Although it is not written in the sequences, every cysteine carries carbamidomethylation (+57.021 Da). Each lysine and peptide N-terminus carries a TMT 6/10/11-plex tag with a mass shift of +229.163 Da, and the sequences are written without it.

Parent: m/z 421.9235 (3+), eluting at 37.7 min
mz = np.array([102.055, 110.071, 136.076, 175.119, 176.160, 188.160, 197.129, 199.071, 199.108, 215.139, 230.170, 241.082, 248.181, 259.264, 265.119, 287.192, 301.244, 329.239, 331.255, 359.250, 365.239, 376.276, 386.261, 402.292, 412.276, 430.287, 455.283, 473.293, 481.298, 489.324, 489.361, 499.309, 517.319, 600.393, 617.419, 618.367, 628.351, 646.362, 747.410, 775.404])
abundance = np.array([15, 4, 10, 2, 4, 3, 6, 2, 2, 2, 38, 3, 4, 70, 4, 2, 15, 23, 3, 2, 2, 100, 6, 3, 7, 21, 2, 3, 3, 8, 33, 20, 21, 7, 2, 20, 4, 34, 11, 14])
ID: VTSEEIK, 99%
Modified residues: only the fixed ones | Theoretical neutral mass: 1262.7488 Da | Error: -0.1 ppm | Intensity explained: 74% | Backbone bonds with an ion: 6 of 6 | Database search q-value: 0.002 | Protein's organism: Bacillus subtilis | Residues whose order the peaks leave open: none
Annotation: 376.276 -> y1, 489.361 -> y2, 329.239 -> b1, 430.287 -> b2, 517.319 -> b3, 646.362 -> b4, 775.404 -> b5, 359.250 -> y1-NH3, 600.393 -> y3-H2O, 412.276 -> b2-H2O, 499.309 -> b3-H2O, 628.351 -> b4-H2O, 301.244 -> a1, 402.292 -> a2, 489.324 -> a3, 618.367 -> a4, 747.410 -> a5, 102.055 -> immonium E, 230.170 -> cleaved tag

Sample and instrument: The analysed material came from Bacillus subtilis PY79. Recorded for this sample: strain: PY79; material: mature spores; extract: high pH reversed-phase peptide fraction; fraction: 2. Proteolytic enzyme: trypsin. Recorded on Orbitrap Fusion.